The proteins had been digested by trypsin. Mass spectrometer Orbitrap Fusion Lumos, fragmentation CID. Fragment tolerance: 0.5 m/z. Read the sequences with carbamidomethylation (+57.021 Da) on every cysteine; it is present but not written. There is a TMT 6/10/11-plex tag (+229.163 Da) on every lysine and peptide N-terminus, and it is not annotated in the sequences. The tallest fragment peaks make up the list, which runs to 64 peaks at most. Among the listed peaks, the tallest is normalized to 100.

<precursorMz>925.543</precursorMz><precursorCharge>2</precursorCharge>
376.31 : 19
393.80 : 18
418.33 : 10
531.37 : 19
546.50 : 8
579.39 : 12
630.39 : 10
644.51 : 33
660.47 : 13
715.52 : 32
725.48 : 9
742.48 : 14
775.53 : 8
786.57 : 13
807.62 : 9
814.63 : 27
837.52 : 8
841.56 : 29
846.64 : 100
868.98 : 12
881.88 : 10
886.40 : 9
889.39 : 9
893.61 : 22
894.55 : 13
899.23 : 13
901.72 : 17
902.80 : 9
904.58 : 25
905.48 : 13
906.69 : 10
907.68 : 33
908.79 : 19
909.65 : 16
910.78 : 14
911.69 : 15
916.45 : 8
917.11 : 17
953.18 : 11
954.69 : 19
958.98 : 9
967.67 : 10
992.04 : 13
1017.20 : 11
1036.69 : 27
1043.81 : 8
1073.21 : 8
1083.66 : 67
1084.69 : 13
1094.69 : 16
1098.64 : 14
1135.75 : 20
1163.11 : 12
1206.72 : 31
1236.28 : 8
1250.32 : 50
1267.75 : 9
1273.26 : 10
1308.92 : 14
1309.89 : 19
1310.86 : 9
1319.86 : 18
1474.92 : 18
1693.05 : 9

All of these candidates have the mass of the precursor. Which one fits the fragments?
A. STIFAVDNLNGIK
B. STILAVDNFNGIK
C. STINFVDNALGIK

Option B: STILAVDNFNGIK.

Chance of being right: 99%
Peaks accounted for:
  376.31 y1
  418.33 b2
  531.37 b3
  546.50 y3
  644.51 b4
  660.47 y4
  715.52 b5
  786.57 a6
  807.62 y5
  814.63 b6
  904.58 y6-NH3
  905.48 y6-NH3 M+1
  911.69 b7-H2O
  916.45 p-H2O++
  1036.69 y7
  1043.81 b8
  1135.75 y8
  1206.72 y9
  1319.86 y10
  1474.92 b12